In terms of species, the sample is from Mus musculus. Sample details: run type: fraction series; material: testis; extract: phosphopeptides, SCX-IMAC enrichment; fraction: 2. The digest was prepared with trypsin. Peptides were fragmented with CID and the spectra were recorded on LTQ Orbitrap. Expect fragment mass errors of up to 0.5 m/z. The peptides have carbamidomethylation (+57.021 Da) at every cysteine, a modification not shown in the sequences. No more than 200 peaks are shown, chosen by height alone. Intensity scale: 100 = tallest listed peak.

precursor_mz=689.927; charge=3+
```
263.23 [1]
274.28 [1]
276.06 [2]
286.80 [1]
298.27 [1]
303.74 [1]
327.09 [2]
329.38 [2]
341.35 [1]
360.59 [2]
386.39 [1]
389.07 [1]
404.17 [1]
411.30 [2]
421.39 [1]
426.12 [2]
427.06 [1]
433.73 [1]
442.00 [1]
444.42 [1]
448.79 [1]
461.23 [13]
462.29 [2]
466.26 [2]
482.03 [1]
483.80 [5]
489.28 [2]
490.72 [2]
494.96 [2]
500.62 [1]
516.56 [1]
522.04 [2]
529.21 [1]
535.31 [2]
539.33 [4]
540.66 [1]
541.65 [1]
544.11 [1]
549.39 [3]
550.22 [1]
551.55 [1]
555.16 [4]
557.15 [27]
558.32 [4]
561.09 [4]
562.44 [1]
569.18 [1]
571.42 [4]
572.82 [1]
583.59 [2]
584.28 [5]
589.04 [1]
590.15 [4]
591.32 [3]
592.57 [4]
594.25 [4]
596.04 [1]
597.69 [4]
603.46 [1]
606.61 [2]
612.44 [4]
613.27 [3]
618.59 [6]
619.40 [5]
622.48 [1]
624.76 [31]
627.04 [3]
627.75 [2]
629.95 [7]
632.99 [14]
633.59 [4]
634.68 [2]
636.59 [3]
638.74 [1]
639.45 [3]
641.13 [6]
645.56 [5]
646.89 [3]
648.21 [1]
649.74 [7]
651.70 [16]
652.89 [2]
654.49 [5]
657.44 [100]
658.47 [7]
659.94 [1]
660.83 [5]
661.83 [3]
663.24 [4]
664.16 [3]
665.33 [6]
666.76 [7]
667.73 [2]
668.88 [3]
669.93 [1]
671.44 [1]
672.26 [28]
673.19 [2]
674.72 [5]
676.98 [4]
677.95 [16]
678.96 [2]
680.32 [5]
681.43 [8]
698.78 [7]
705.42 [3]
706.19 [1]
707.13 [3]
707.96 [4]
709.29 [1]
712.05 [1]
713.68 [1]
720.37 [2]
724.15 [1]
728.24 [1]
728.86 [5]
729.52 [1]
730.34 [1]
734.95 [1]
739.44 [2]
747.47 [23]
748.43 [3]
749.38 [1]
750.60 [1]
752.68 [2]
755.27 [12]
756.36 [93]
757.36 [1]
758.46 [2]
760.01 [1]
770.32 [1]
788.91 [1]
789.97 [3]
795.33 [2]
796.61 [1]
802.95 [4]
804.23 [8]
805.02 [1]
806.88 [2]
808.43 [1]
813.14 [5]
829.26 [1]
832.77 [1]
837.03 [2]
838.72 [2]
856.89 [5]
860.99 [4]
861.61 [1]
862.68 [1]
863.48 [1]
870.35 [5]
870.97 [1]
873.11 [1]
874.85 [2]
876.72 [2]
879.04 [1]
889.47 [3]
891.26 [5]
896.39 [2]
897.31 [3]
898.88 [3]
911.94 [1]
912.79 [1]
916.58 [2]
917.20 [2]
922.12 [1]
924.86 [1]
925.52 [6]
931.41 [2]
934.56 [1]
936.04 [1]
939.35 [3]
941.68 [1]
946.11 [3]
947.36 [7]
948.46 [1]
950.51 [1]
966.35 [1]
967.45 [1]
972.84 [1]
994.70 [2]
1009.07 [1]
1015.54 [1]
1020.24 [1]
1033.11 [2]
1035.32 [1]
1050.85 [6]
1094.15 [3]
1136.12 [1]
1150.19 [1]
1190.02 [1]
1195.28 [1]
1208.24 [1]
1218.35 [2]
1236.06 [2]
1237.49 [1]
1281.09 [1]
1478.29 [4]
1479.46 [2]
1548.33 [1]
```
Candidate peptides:
#1 SLQDLDMS(ph)S(ph)PEDEGQTR (confidence 99%)
Mods: phosphorylation on S8 and phosphorylation on S9 | Explained intensity: 44% | Source protein: Bromodomain-containing protein 7 (Brd7, O88665) | Precursor neutral mass: 2066.759 Da | Residues whose order the peaks leave open: S1-Q3, D4-L5, M7-S9, P10-E11, G14-R17
Annotated peaks: 657.44 -> parent-H3PO4+++, 756.36 -> y12++, 672.26 -> b6+, 557.15 -> b5+, 747.47 -> y12-H2O++, 632.99 -> y10++ or b11-H3PO4++, 461.23 -> y4+, 755.27 -> b13-H3PO4++, 649.74 -> y11-H3PO4++, 698.78 -> y11++, 584.28 -> y10-H3PO4++, 870.35 -> y14++, 590.15 -> y5+, 558.32 -> b5+ iso1, 1478.29 -> b12+, 705.42 -> y6+, 931.41 -> y8+, 466.26 -> y8++, 1479.46 -> b12+ iso1, 462.29 -> y4+ iso1, 673.19 -> b6+ iso1